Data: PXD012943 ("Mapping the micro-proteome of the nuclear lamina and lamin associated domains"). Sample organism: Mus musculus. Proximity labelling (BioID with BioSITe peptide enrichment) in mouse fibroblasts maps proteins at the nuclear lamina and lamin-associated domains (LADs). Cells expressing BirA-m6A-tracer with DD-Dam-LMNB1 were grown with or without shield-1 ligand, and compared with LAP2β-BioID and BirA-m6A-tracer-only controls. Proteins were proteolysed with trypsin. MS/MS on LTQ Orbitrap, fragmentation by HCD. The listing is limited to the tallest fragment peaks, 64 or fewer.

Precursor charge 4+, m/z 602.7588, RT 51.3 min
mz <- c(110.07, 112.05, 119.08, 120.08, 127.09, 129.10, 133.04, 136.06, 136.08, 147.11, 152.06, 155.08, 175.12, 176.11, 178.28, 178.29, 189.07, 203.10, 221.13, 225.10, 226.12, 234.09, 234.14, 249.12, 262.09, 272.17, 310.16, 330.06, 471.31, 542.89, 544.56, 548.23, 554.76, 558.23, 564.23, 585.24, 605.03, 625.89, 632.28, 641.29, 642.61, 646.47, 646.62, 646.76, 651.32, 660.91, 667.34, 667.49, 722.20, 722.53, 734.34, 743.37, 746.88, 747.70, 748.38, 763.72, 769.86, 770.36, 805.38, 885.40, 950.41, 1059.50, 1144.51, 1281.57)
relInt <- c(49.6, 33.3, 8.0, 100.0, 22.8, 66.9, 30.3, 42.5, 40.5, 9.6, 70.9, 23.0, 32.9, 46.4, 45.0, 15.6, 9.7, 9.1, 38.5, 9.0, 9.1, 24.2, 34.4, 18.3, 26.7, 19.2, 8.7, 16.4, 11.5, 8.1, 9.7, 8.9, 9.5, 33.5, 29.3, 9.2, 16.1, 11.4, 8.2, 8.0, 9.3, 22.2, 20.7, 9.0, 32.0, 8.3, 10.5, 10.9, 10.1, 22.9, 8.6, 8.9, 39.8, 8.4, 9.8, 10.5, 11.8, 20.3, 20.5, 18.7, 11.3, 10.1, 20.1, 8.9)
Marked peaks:
147.11: y1
234.14: y2
651.32: y5
1144.51: y9
1281.57: y10
641.29: y10++
769.86: y13++
805.38: y14++
885.40: y15++
249.12: b2
129.10: y1-H2O
632.28: y10-H2O++
221.13: a2
110.07: H immonium
120.08: F immonium
133.04: C(cam) immonium
770.36: y13++ M+1
Peptide matches: {"FTC[+57.0215]TEC[+57.0215]ASGIHSC[+57.0215]FVC[+57.0215]KESK": 0.90}
Chemical formula: C99H154N28O34S4
Error: -0.2 ppm
Explained intensity: 36%
Cleavages seen: 9 of 19
Protein: Histone-lysine N-methyltransferase NSD2 (Nsd2, Q8BVE8)
Organism: Mus musculus
Residues the ladder does not order: F1-T2, C3-E5, S8-I10, S12-V15, C16-E18